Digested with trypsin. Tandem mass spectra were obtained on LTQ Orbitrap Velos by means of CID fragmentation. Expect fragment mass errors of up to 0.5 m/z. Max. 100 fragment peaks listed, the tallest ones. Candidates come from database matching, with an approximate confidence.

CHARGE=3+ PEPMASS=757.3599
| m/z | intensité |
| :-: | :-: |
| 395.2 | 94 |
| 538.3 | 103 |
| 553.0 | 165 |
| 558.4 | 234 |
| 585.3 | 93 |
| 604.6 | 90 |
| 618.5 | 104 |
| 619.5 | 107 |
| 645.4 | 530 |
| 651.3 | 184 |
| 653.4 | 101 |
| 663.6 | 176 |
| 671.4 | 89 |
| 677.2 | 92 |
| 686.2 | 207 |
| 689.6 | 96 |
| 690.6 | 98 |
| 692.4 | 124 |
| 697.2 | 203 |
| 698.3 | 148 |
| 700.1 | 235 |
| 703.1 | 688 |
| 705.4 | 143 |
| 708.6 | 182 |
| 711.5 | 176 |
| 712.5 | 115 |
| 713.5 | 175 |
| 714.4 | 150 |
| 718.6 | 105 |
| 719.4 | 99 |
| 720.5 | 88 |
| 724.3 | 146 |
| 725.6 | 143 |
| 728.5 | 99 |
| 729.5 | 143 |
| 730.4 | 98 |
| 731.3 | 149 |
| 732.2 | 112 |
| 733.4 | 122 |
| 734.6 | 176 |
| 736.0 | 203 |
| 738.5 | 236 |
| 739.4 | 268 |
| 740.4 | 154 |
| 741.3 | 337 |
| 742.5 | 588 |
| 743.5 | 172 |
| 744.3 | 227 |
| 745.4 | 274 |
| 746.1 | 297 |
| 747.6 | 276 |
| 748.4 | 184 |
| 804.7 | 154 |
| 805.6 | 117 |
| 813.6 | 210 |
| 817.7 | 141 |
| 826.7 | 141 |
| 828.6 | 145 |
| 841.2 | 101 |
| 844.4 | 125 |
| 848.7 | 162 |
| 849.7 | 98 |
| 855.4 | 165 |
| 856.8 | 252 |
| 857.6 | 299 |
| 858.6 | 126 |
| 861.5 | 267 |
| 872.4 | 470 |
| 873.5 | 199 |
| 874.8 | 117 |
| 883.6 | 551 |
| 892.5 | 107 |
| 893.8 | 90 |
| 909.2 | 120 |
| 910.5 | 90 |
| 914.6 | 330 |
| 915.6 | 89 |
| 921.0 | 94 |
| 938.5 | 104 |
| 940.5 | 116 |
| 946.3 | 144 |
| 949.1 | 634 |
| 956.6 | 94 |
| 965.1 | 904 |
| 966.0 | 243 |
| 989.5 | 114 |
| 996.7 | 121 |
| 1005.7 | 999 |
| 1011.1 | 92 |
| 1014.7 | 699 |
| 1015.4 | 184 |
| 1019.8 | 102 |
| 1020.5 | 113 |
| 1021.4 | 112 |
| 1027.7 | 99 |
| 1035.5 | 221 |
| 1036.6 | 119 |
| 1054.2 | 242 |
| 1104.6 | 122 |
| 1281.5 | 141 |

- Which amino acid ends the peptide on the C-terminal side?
  It is arginine (R).

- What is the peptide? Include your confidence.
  {"YPLMNEIKDMYLNSYYGR": "99%"}

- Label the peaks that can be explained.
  {"1005.7": "y16²⁺", "703.1": "y17³⁺", "949.1": "y15²⁺", "883.6": "y14²⁺", "645.4": "y5", "872.4": "y7", "741.3": "y6-H2O", "861.5": "b7", "1054.2": "y17²⁺", "700.1": "b11²⁺", "558.4": "y4", "1035.5": "y8", "813.6": "b13²⁺", "873.5": "y7 M+1", "553.0": "b9²⁺", "855.4": "y7-NH3", "731.3": "b6-NH3", "705.4": "y11²⁺", "1281.5": "y10", "826.7": "y13²⁺", "844.4": "b7-NH3", "1104.6": "b9", "1036.6": "y8 M+1", "989.5": "b8", "618.5": "b10²⁺", "938.5": "b15²⁺", "395.2": "y3"}

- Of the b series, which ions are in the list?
  b7, b8, b9, b10, b11, b13 and b15.

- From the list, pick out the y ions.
  y3, y4, y5, y7, y8, y10, y11, y13, y14, y15, y16 and y17.

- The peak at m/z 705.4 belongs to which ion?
  m/z 705.4 is labelled y11²⁺, which refers to the last 11 residues (KDMYLNSYYGR), charge 2+.

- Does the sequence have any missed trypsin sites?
  1 in total, after K8.